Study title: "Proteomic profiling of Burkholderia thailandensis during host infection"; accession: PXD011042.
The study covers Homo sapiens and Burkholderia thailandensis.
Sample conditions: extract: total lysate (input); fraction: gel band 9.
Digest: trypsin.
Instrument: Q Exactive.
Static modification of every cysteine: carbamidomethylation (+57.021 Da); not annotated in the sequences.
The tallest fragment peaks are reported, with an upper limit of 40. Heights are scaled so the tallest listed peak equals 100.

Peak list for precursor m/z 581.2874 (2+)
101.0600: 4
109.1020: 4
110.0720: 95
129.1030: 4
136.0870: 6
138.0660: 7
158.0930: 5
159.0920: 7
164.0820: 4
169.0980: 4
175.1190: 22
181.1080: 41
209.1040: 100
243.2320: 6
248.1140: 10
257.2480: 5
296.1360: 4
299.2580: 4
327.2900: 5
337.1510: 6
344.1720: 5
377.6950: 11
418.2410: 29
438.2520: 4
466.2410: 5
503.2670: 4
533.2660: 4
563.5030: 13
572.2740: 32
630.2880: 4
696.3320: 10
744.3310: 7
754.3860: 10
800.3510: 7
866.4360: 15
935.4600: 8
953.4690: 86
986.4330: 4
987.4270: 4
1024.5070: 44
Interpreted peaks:
| m/z | ion |
|---|---|
| 175.1190 | y1+ +R |
| 418.2410 | y4+ +TAA |
| 533.2660 | y5+ +D |
| 696.3320 | y6+ +Y |
| 866.4360 | y8+ +GL |
| 953.4690 | y9+ +S |
| 1024.5070 | y10+ +A |
| 209.1040 | b2+ +HA |
| 296.1360 | b3+ +S |
| 466.2410 | b5+ +GL |
| 744.3310 | b7+ +YD |
| 158.0930 | y1-NH3+ |
| 935.4600 | y9-H2O+ |
| 181.1080 | a2+ |
| 110.0720 | H immonium |
Peptide: HASGLYDTAAR (0.99)
Modifications: none
Elemental formula: C49H76N16O17
Theoretical neutral mass: 1160.5574 Da
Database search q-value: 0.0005
Protein match: MarR family protein (C7S16_3329, A0AAW9D2K0)
Taxon: Burkholderia thailandensis
Measured neutral mass: 1160.560 Da
Order not shown by the fragments: G4-L5, T8-A10